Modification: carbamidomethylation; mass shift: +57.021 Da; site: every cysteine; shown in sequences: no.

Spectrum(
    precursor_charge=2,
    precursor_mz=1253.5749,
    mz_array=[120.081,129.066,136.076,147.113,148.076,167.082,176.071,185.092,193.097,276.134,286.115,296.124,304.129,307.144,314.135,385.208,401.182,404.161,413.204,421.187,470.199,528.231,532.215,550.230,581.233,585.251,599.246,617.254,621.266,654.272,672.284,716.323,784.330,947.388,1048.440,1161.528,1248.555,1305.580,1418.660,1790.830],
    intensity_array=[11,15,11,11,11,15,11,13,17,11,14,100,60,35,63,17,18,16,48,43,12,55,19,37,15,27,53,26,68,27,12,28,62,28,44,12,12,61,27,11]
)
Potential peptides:
1. [Formyl]-FQPSEVDGSLLGSITYYAENCK (confidence 90%)
Mods: formylation on the N-terminus; Molecular formula: C110H164N26O39S; Theoretical neutral mass: 2505.1370 Da; Share of listed intensity explained: 90%; Bond coverage: 17 of 21; Observed mass: 2505.135 Da; Order not fixed by the main ion series: S4-E5, D7-L10
Fragment ions:
internal PSE-H2O 296.12
y5 621.27
internal PSE 314.14
y6 784.33
y11 1305.58
b2 304.13
internal PSEVD 528.23
b5-H2O 599.25
internal PSEV 413.20
y8 1048.44
y3 421.19
y4 550.23
y2 307.14
y7 947.39
b6 716.32
y12 1418.66
internal PSEVDG 585.25
b5 617.25
y4-H2O 532.22
b3 401.18
y3-NH3 404.16
internal PS-H2O 167.08
internal PS 185.09
y9 1161.53
y10 1248.56
b4-H2O 470.20
y1 147.11
a1 148.08
y16 1790.83
a2 276.13
Y immonium 136.08
b1 176.07
F immonium 120.08

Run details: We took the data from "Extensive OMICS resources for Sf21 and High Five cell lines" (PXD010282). Species listed for the study: Spodoptera frugiperda and Trichoplusia ni. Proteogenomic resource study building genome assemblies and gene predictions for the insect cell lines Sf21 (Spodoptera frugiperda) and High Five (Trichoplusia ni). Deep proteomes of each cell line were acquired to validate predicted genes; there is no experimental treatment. Cell pellets lysed by sonication in RapiGest, reduced/alkylated, TCA precipitated, LysC/trypsin digested, HLB desalted, offline high-pH RP fractionation into 10 pooled fractions; nanoLC-MS/MS DDA HCD on Orbitrap Fusion Lumos. The sample: strain: Sf21; material: cells; extract: tryptic peptides, high pH reversed-phase prefractionated; method: MaxQuant Andromeda peak list, HCD FTMS. Proteins were subjected to digestion with trypsin. Processing: isotope clusters collapsed and converted to charge 1; other peaks left as measured.